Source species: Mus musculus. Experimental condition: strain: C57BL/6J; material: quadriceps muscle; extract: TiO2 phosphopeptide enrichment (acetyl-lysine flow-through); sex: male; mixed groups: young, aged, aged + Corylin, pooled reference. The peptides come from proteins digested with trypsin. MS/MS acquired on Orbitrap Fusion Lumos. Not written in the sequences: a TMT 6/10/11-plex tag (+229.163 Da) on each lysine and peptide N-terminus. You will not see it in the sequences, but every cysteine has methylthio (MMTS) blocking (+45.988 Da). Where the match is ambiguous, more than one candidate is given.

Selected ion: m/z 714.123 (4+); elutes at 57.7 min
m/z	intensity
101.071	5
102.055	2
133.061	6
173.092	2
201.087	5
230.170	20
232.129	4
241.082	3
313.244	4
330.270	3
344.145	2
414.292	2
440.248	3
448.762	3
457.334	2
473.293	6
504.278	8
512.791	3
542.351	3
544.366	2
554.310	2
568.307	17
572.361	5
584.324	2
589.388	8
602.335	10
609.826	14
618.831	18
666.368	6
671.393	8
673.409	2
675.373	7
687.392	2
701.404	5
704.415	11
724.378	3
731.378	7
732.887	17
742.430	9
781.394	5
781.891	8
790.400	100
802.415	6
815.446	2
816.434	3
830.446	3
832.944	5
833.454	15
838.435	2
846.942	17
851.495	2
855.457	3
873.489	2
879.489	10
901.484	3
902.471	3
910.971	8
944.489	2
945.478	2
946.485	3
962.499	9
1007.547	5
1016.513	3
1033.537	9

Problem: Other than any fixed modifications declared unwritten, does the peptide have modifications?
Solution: None.

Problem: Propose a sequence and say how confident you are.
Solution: ALQEAHQQTLDDLQAEEDKVN - very strong, 99%

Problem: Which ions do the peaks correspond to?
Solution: 101.07 = imm Q, 102.06 = imm E, 133.06 = y1, 173.09 = int. EA-CO, 201.09 = int. EA, 230.17 = intact tag, 232.13 = y2, 344.15 = int. LDD, 414.29 = b2, 440.25 = b6++, 457.33 = int. KV, 473.29 = int. DK, 504.28 = b7++, 542.35 = b3, 568.31 = b8++, 572.36 = y3-NH3, 584.32 = int. EDK-H2O, 589.39 = y3, 602.34 = int. EDK, 609.83 = b9-H2O++, 618.83 = b9++, 666.37 = b10-H2O++, 671.39 = b4, 675.37 = b10++, 687.39 = y4-NH3, 701.40 = int. EDKV, 704.42 = y4, 724.38 = b11-NH3++, 731.38 = int. EEDK, 732.89 = b11++, 742.43 = b5, 781.39 = b12-H2O++, 781.89 = b12-NH3++, 790.40 = b12++, 815.45 = y5-H2O, 816.43 = y5-NH3, 833.45 = y5, 838.44 = b13-NH3++, 846.94 = b13++, 851.50 = a6, 879.49 = b6, 910.97 = b14++, 944.49 = y6-H2O, 945.48 = y6-NH3, 946.49 = b15++, 962.50 = y6, 1007.55 = b7, 1016.51 = y7-NH3, 1033.54 = y7

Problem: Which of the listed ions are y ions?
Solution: y1, y2, y3, y4, y5, y6 and y7.

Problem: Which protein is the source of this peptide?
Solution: Myosin-2 (Myh2, G3UW82), residues 1005 to 1025; number of other genes with the same peptide: 4.

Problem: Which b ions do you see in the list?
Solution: b2, b3, b4, b5, b6, b7, b8, b9, b10, b11, b12, b13, b14 and b15.